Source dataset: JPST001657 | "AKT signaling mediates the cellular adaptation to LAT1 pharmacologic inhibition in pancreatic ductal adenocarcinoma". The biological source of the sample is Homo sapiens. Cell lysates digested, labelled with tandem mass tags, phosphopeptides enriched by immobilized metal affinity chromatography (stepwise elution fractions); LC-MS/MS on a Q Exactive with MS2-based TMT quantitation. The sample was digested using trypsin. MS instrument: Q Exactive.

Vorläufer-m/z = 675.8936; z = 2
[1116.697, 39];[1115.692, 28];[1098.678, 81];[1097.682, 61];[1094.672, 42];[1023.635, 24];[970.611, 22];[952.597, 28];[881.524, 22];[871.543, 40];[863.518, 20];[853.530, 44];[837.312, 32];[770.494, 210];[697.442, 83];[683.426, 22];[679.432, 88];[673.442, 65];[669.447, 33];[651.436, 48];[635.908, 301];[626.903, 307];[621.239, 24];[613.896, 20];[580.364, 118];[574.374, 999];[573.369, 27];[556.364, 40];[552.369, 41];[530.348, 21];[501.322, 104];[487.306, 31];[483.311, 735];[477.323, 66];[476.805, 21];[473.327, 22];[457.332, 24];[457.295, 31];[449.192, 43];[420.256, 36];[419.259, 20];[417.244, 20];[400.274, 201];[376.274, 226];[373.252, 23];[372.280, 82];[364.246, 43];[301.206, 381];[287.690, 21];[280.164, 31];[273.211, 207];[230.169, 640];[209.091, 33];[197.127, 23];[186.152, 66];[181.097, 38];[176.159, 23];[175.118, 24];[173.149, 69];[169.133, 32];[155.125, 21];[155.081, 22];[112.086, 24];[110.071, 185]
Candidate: [TMT6plex]-AVT[Phospho]PVPTK[TMT6plex] 0.99
PTMs: a TMT 6/10/11-plex tag on the N-terminus, phosphorylation on T3 and a TMT 6/10/11-plex tag on K8 | Calculated mass: 1349.7725 Da | Precursor error: +0.1 ppm | Share of listed intensity explained: 69% | Protein: La-related protein 1 (LARP1, Q6PKG0) | Position in protein: 524-531 | Precursor neutral mass: 1349.773 Da | Residues the ladder does not order: none
Peaks accounted for:
mz,ion
574.37,y3
483.31,b3-H3PO4
230.17,cleaved tag
301.21,b1
626.90,p-H3PO4(2+)
376.27,y1
770.49,y5
273.21,a1
400.27,b2
580.36,b4-H3PO4
679.43,b5-H3PO4
372.28,a2
477.32,y2
673.44,y4
853.53,y6-H3PO4
556.36,y3-H2O
169.13,int(PV-CO)
952.60,y7-H3PO4
197.13,int(PV)
476.81,y7-H3PO4(2+)